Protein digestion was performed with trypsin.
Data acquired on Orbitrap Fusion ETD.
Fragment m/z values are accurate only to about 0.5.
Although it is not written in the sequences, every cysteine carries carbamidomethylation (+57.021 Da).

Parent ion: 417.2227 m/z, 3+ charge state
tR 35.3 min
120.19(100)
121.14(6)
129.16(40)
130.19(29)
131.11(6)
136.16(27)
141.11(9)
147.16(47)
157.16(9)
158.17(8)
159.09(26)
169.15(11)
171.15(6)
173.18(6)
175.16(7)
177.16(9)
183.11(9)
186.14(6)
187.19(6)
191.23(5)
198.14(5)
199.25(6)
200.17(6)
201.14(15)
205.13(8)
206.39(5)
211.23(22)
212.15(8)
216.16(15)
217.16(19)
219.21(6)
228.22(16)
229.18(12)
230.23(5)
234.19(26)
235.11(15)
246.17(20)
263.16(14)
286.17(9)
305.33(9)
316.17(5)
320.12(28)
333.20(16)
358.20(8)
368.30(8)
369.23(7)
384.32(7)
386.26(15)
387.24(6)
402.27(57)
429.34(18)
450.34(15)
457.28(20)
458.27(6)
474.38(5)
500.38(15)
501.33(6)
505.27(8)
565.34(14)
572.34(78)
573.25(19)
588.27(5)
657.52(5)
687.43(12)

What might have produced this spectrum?
  ARASADLDGFVK, confident

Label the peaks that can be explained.
Imm-F: 120.19
y1-H2O: 129.16
y1: 147.16
a2: 200.17
b2: 228.22
y2: 246.17
b4: 386.26
b9++ or a5: 429.34
y4: 450.34
b5: 457.28
b5 isotope: 458.27
y5: 565.34
b6: 572.34
b6 isotope: 573.25

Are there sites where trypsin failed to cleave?
1 found, after R2.

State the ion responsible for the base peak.
You are looking at Imm-F at m/z 120.19, which corresponds to the immonium ion of phenylalanine.

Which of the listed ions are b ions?
b2, b4, b5 and b6.